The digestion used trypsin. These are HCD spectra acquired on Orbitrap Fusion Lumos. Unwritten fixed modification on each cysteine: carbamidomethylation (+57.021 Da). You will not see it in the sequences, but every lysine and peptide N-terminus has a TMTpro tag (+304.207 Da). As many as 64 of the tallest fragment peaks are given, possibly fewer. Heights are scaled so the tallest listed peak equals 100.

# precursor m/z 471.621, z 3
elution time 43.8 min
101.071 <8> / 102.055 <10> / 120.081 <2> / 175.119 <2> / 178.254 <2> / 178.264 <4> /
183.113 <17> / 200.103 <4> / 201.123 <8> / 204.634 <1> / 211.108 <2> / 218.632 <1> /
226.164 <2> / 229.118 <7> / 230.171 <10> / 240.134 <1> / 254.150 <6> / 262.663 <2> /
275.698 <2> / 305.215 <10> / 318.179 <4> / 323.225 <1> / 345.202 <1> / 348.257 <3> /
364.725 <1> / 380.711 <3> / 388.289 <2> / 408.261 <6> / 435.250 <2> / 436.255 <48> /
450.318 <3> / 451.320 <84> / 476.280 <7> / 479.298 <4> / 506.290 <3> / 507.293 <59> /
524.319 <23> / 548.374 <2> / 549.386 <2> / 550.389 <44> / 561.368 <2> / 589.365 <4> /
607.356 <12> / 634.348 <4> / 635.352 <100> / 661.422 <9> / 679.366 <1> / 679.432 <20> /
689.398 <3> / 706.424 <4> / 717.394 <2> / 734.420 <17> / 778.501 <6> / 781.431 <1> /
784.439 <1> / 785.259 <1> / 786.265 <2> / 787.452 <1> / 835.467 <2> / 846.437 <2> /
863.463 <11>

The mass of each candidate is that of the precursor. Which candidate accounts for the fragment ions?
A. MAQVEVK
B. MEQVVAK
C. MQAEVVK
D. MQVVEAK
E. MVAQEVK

A

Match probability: 99%
Fragment annotation:
b3: 635.352
y1: 451.320
b2: 507.293
b1: 436.255
y2: 550.389
y3: 679.432
b4: 734.420
a3: 607.356
b5: 863.463
Imm-E: 102.055
whole tag: 305.215
y3-H2O: 661.422
Imm-Q: 101.071
int(VE-CO): 201.123
int(VE): 229.118
a1: 408.261
y4: 778.501
a4: 706.424
int(AQ): 200.103
a2: 479.298
b4-NH3: 717.394
int(VE-H2O): 211.108
y1 2+: 226.164
b5-NH3: 846.437
a5: 835.467
y2 2+: 275.698